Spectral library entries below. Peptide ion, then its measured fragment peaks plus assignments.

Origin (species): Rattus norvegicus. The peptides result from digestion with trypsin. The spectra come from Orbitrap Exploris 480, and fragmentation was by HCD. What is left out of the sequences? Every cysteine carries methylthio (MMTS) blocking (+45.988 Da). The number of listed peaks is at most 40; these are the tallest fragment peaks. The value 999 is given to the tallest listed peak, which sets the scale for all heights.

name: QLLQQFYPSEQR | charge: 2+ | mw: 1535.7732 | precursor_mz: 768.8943
MZ, RelativeIntensity, Annotation
110.071, 377, 
155.081, 249, 
214.155, 360, a2
226.119, 255, 
242.150, 449, b2
284.169, 167, 
303.177, 156, y2
355.239, 248, 
503.735, 164, 
504.237, 197, 
539.253, 166, 
539.756, 228, 
594.326, 154, b5-17
616.305, 999, y5
738.299, 190, 
739.302, 230, 
759.888, 626, precursor-18^2+
779.368, 571, y6
807.409, 244, 
808.412, 392, 
809.415, 405, 
851.389, 442, 
852.392, 729, 
853.395, 760, 
921.495, 205, 
922.500, 263, 
926.437, 628, y7
1006.469, 188, 
1007.472, 242, 
1022.544, 152, 
1023.547, 236, 
1054.495, 574, y8
1076.513, 176, 
1077.506, 356, 
1078.509, 485, 
1109.576, 230, 
1110.581, 407, 
1111.583, 439, 
1182.555, 497, y9
1295.637, 429, y10
P(correct): 0.99

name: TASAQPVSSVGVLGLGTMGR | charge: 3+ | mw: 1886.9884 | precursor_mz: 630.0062
MZ, RelativeIntensity, Annotation
120.081, 46, 
129.103, 50, 
143.118, 41, internal-LG-28
145.097, 76, a2
169.133, 95, 
171.113, 48, internal-LG
173.092, 119, b2
175.119, 47, y1
217.137, 197, 
245.131, 126, 
260.125, 45, b3
313.150, 70, b4-18
328.174, 57, 
331.161, 50, b4
341.220, 42, internal-LGLG
385.729, 74, 
441.209, 73, b5-18
455.738, 52, 
459.212, 132, 
464.227, 126, y4
493.249, 69, 
521.250, 567, y5
527.285, 62, internal-PVSSVG
626.357, 43, 
634.334, 175, y6
655.339, 63, b7
673.357, 50, 
691.355, 999, y7
770.451, 350, 
796.456, 43, 
804.439, 327, y8
811.394, 57, b9-18
829.400, 59, b9
885.484, 129, 
960.529, 203, y10
967.489, 89, b11-18
985.494, 218, b11
1016.519, 191, 
1066.562, 53, 
1084.555, 100, b12
P(correct): 0.99

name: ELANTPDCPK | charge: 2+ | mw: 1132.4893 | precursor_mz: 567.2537
MZ, RelativeIntensity, Annotation
120.081, 140, 
129.102, 122, y1-18
136.076, 73, 
147.113, 207, y1
173.129, 96, 
186.087, 137, internal-AN
197.128, 250, 
199.180, 139, 
215.139, 871, a2
216.098, 92, internal-NT
224.103, 110, 
225.124, 110, b2-18
243.134, 249, b2
244.165, 310, y2
270.108, 114, 
365.181, 78, 
393.162, 201, y3
401.664, 91, y7-18^2+
402.159, 131, y7-17^2+
432.768, 142, 
437.183, 76, y8-18^2+
481.295, 999, 
509.807, 140, 
511.252, 111, b5-18
541.308, 141, 
549.736, 87, 
558.319, 84, 
558.816, 118, 
605.242, 803, y5
654.395, 199, 
706.290, 303, y6
767.477, 124, 
802.323, 85, y7-18
803.306, 171, y7-17
820.335, 328, y7
864.530, 726, 
874.329, 98, 
888.240, 97, 
891.369, 638, y8
908.432, 85, 
P(correct): 0.99